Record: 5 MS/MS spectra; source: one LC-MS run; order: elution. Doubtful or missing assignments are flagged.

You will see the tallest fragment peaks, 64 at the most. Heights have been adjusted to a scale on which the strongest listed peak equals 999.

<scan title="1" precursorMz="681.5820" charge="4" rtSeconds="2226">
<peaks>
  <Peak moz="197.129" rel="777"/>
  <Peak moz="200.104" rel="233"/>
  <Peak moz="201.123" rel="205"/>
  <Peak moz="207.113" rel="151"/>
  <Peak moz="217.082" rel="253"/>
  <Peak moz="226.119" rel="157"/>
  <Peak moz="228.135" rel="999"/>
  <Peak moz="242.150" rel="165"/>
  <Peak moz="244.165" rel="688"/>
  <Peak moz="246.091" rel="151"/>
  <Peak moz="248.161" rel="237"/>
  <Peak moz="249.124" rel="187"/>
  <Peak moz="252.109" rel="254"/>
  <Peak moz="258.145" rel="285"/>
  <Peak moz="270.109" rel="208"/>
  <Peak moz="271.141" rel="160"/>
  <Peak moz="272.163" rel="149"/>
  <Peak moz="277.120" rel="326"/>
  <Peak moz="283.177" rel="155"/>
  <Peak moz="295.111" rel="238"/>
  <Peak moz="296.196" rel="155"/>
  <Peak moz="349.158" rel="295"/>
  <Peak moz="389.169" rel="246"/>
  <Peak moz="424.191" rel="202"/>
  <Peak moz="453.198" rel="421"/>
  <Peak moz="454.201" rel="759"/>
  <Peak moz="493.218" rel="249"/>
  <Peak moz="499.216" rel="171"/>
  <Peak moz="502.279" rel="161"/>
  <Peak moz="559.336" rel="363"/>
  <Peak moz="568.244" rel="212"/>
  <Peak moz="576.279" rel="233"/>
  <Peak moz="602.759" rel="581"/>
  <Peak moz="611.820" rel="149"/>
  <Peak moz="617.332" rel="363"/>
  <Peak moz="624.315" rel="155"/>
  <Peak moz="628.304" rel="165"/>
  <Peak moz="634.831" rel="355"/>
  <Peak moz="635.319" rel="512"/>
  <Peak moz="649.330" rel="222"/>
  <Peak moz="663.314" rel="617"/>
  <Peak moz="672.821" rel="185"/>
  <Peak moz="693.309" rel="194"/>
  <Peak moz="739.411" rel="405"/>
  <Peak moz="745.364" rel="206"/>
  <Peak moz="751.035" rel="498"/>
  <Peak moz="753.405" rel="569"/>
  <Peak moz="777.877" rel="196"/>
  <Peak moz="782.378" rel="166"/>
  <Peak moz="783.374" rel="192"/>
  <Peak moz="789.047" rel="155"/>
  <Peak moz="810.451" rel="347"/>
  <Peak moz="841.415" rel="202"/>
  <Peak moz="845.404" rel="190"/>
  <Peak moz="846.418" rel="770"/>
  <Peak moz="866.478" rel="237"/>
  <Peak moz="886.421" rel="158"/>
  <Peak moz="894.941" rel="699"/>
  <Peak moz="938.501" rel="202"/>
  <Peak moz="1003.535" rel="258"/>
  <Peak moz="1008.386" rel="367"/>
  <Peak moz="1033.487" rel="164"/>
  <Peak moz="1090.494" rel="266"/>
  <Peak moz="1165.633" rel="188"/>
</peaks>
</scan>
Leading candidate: GVAMNPVEHPHGGGN[+0.9840]HQHIGHPSTVR (70%) or GVAMNPVEHPHGGGNHQ[+0.9840]HIGHPSTVR (15%)
The doubt is over which residue is modified.
Protein's organism: Caenorhabditis elegans
Fragment matches, taking the likeliest candidate: 753.405 [y7], 866.478 [y8], 1003.535 [y9], 502.279 [y9++], 634.831 [y11++], 777.877 [y15++], 846.418 [y16++], 894.941 [y17++], 751.035 [y21+++], 789.047 [y22+++], 228.135 [b3], 886.421 [y17-NH3++], 576.279 [b11-H2O++], 252.109 [int(HGG)]

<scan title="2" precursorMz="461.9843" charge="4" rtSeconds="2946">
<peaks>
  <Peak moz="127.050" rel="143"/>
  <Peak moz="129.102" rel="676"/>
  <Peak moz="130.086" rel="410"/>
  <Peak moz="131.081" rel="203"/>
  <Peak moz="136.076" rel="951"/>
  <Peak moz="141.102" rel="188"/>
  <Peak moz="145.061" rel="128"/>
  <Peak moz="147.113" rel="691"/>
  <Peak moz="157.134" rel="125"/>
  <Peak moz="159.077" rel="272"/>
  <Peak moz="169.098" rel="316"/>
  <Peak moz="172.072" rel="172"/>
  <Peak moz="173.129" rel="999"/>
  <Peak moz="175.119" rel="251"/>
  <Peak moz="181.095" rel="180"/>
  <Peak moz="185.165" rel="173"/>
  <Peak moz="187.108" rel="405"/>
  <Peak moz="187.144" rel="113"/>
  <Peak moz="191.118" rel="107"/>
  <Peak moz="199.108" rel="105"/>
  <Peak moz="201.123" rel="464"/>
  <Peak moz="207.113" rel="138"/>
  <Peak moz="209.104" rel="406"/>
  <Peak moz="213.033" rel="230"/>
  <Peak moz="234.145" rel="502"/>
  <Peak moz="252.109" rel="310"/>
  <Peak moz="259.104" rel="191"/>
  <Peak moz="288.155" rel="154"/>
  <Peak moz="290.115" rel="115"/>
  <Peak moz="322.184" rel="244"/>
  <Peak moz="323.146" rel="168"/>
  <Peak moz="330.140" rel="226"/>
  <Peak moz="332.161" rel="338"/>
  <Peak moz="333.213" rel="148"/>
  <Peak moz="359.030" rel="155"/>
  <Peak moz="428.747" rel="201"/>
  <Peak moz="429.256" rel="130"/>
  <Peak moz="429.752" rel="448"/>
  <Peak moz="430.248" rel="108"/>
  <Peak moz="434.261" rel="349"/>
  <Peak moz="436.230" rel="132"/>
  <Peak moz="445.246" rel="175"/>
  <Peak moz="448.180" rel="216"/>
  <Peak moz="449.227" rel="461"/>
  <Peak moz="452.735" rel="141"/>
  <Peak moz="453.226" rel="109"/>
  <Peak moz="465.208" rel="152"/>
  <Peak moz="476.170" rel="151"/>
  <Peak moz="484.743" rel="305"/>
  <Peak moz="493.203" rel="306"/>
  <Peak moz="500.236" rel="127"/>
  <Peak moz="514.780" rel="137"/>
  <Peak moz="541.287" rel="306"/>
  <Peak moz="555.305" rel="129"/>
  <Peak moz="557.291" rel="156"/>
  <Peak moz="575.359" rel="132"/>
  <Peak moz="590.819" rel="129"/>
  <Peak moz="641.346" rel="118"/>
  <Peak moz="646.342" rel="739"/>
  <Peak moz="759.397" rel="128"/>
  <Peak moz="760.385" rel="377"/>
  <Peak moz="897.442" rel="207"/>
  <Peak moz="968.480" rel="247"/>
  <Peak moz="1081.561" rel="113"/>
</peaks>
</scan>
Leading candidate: ASGNYATVIAHNPDTK[+58.0055]K (75%)
Fragment matches: 147.113 [y1], 333.213 [y2], 434.261 [y3], 646.342 [y5], 760.385 [y6], 897.442 [y7], 449.227 [y7++], 968.480 [y8], 484.743 [y8++], 1081.561 [y9], 541.287 [y9++], 590.819 [y10++], 641.346 [y11++], 159.077 [b2], 330.140 [b4], 493.203 [b5], 129.102 [y1-H2O], 130.086 [y1-NH3], 131.081 [a2], 465.208 [a5], 259.104 [int(SGN)], 323.146 [int(AHN)], 436.230 [int(IAHN)], 500.236 [int(PDTK[+58.0055])], 136.076 [immonium Y]

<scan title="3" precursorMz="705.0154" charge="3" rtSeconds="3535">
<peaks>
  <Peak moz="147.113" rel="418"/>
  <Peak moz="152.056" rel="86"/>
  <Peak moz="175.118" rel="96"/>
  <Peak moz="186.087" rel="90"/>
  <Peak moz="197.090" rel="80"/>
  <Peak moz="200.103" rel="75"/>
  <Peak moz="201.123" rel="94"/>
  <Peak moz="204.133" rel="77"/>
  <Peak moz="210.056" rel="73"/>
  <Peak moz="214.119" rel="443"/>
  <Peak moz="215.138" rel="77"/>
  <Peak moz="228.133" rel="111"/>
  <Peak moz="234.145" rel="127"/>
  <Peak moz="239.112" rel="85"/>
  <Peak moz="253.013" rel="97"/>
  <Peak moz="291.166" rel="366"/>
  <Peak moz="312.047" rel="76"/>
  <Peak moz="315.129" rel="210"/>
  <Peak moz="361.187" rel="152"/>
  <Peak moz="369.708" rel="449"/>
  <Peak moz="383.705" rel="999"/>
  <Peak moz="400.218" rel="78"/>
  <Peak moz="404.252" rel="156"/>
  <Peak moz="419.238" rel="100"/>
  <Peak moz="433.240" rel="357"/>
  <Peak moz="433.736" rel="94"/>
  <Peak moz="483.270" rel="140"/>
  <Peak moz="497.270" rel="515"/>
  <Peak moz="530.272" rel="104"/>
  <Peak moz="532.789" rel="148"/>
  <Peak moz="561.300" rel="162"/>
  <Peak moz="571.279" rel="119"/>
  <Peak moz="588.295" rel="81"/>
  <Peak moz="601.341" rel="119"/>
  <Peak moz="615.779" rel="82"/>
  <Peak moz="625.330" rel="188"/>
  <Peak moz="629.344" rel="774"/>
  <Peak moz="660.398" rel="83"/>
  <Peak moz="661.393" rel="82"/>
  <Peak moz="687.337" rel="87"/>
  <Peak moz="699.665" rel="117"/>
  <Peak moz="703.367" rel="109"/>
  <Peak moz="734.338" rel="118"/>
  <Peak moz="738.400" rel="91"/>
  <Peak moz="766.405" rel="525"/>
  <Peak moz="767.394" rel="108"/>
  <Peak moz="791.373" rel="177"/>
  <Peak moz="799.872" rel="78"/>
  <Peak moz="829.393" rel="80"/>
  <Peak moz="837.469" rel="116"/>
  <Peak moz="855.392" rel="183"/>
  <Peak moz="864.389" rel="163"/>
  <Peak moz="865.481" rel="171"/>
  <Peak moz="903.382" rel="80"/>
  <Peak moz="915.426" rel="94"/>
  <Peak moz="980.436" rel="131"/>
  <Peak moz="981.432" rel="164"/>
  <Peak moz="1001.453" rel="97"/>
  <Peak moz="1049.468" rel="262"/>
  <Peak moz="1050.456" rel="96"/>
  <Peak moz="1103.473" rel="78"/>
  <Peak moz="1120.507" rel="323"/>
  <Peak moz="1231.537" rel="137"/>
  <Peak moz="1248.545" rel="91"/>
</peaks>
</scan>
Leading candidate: MREIVHVQAGQC[+57.0215]GN[+0.9840]QIGSK (85%) or MREIVHVQAGQC[+57.0215]GNQ[+0.9840]IGSK (10%)
The doubt is over which residue is modified.
Fragment matches, taking the likeliest candidate: 147.113 [y1], 234.145 [y2], 291.166 [y3], 404.252 [y4], 864.389 [y8], 1049.468 [y10], 1120.507 [y11], 530.272 [b4], 629.344 [b5], 766.405 [b6], 383.705 [b6++], 865.481 [b7], 433.240 [b7++], 497.270 [b8++], 532.789 [b9++], 561.300 [b10++], 625.330 [b11++], 791.373 [b14++], 855.392 [b15++], 687.337 [y7-NH3], 1103.473 [y11-NH3], 1231.537 [y12-NH3], 615.779 [y12-H2O++], 734.338 [y14-NH3++], 186.087 [int(GQ)], 200.103 [int(QA)], 228.133 [int(VQ)]

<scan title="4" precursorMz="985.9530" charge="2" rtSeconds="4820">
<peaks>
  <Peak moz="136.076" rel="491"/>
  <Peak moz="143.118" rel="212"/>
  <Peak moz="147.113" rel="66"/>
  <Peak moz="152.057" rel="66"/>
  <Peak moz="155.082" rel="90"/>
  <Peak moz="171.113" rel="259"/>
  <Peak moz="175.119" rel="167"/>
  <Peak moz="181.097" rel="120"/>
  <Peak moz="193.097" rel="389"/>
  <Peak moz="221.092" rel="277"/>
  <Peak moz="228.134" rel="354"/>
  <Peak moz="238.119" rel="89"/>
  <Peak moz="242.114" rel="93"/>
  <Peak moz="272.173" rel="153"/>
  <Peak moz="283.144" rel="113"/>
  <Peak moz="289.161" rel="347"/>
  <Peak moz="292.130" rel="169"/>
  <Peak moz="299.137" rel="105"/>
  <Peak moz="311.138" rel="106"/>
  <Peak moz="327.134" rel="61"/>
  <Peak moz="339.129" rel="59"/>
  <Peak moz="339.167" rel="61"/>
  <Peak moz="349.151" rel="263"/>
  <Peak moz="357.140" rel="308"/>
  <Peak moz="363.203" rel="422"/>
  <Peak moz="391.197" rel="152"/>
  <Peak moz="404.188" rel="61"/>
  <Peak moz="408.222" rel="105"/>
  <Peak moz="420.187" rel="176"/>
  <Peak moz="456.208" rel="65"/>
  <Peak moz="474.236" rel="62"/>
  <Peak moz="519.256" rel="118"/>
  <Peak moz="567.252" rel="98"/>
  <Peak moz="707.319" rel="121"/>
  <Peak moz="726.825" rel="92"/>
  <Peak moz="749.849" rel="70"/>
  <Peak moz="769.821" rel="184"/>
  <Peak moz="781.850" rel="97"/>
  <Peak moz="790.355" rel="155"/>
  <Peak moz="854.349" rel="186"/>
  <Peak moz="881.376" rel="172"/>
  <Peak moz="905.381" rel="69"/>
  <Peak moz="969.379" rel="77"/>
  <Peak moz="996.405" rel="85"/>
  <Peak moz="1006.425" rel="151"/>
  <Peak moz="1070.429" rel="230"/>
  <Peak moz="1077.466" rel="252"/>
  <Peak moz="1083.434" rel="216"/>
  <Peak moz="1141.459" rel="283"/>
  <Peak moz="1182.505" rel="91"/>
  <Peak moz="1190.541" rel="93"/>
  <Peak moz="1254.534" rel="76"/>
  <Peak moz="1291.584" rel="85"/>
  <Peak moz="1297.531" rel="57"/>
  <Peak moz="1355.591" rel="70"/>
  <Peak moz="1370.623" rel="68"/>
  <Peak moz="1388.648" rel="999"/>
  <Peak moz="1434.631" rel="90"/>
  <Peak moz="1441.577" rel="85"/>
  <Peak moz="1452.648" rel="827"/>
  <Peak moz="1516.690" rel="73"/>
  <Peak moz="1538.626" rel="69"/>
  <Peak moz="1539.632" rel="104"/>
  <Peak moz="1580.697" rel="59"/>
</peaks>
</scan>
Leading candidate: AVGYQPTLATDM[+15.9949]GSMQER (95%)
Protein's organism: Caenorhabditis elegans
Fragment matches: 175.119 [y1], 707.319 [y6], 854.349 [y7], 969.379 [y8], 1070.429 [y9], 1141.459 [y10], 1254.534 [y11], 1355.591 [y12], 1452.648 [y13], 726.825 [y13++], 1580.697 [y14], 171.113 [b2], 228.134 [b3], 391.197 [b4], 519.256 [b5], 790.355 [y7-CH4SO], 905.381 [y8-CH4SO], 1006.425 [y9-CH4SO], 1077.466 [y10-CH4SO], 1190.541 [y11-CH4SO], 1388.648 [y13-CH4SO], 1434.631 [y13-H2O], 781.850 [y14-H2O++], 143.118 [a2], 363.203 [a4], 349.151 [int(GYQ)], 136.076 [immonium Y]

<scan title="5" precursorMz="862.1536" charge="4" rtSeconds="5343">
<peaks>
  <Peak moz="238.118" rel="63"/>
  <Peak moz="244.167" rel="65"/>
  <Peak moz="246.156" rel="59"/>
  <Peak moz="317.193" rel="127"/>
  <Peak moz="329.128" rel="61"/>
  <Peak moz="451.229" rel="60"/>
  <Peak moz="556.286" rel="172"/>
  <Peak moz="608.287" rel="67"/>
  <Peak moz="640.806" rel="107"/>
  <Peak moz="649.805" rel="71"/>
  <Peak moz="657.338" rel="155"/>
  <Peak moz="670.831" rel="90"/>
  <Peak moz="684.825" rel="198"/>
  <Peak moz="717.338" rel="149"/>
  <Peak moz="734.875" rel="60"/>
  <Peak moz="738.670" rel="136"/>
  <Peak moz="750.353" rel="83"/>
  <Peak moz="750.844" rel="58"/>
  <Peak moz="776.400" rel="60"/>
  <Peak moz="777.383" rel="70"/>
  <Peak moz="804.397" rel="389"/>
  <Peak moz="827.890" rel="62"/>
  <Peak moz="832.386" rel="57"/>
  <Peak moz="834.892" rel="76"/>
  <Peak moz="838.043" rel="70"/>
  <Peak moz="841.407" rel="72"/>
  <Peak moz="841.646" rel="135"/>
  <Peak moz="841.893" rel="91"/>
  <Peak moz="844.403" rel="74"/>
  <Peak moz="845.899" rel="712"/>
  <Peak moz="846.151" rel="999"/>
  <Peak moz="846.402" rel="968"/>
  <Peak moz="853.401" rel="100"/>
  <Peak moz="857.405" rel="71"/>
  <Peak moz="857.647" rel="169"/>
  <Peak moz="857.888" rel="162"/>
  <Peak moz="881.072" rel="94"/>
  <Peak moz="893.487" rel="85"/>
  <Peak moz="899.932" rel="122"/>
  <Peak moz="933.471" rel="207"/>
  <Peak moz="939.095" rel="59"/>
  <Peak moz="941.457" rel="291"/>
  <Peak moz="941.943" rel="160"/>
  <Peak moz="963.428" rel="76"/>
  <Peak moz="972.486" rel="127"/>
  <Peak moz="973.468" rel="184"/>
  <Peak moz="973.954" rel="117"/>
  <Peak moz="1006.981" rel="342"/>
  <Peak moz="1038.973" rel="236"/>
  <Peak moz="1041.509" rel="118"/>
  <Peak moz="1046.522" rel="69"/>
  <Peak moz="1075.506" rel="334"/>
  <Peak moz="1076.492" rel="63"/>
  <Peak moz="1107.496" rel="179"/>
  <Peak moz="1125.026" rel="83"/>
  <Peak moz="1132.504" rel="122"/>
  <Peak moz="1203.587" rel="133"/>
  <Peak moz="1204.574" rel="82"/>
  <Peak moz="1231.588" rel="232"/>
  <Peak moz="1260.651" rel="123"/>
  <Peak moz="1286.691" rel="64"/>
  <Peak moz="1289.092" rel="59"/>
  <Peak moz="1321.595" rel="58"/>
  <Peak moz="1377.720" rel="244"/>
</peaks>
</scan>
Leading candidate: RANVDTFPAC[+57.0215]VHMM[+15.9949]SNEREHLSSEALEAAR at M+1 (85%) or RANVDTFPAC[+57.0215]VHM[+15.9949]MSNEREHLSSEALEAAR at M+1 (10%)
The doubt is over which residue is modified.
Protein's organism: Caenorhabditis elegans
Fragment matches, taking the likeliest candidate: 246.156 [y2], 317.193 [y3], 933.471 [y9], 734.875 [y13++], 899.932 [y16++], 973.468 [y17++], 1038.973 [y18++], 1107.496 [y19++], 738.670 [y19+++], 881.072 [y23+++], 556.286 [b5], 657.338 [b6], 804.397 [b7], 451.229 [b8++], 972.486 [b9], 1132.504 [b10], 1231.588 [b11], 684.825 [b12++], 750.353 [b13++], 838.043 [b21+++], 939.095 [b24+++], 941.457 [y17-CH4SO++], 1075.506 [y19-CH4SO++], 776.400 [a7], 1203.587 [a11], 845.899 [parent-CH4SO++++], 857.405 [parent-H2O++++], 857.647 [parent-NH3++++], 329.128 [int(PAC[+57.0215])], 846.151 [parent-CH4SO++++ M+1], 846.402 [parent-CH4SO++++ M+2]

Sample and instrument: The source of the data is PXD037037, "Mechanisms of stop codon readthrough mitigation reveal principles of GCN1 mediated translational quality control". Organisms in this study: Caenorhabditis elegans and Homo sapiens. Proteolysis was carried out with trypsin. Instrument: Q Exactive HF; fragmentation: HCD.